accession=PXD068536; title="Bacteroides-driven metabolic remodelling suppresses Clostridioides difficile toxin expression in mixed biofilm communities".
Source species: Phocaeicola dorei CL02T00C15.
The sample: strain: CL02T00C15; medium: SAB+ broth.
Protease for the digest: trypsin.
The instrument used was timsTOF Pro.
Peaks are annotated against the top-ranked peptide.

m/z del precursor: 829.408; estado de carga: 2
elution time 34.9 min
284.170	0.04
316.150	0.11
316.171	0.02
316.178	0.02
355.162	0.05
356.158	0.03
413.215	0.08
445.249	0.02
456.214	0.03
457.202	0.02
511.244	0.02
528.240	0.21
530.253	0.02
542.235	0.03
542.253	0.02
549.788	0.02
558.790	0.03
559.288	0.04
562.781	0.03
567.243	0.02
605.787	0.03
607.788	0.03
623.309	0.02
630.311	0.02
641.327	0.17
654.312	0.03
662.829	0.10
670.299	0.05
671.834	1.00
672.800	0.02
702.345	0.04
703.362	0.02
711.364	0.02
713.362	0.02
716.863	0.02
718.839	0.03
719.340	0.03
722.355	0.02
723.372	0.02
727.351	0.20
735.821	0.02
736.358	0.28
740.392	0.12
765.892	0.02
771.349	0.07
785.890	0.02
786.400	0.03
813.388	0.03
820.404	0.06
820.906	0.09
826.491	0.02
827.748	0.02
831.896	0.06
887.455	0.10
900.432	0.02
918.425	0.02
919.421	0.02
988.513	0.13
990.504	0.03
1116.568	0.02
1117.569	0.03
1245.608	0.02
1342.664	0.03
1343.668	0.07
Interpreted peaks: 284.170: y_2 +HK | 413.215: y_3 +E | 528.240: y_4 +D | 641.327: y_5 +I | 740.392: y_6 +V | 887.455: y_7 +F | 988.513: y_8 +T | 1116.568: y_9 +Q | 558.790: y_9++ | 623.309: y_10++ +E | 1342.664: y_11 +P | 671.834: y_11++ | 736.358: y_12++ +E | 785.890: y_13++ +V | 316.150: b_3 +SVE | 542.253: b_5 +PE | 670.299: b_6 +Q | 771.349: b_7 +T | 918.425: b_8 +F | 1245.608: b_11 +VID | 723.372: y_6-NH3 | 549.788: y_9-H2O++ | 662.829: y_11-H2O++ | 727.351: y_12-H2O++ | 820.404: prec-H2O++ | 820.906: prec-NH3++ | 355.162: PEQ internal | 702.345: PEQTFV internal | 559.288: y_9++ M+1 | 919.421: b_8 M+1 | 1117.569: y_9 M+1
Candidate sequences:
  SVEPEQTFVIDEHK (prob. 99%)
Modifications: none
Elemental formula: C73H112N18O26
Intensity explained: 79%
Cleavages seen: 12 of 13
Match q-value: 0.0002
Residues whose order the peaks leave open: H13-K14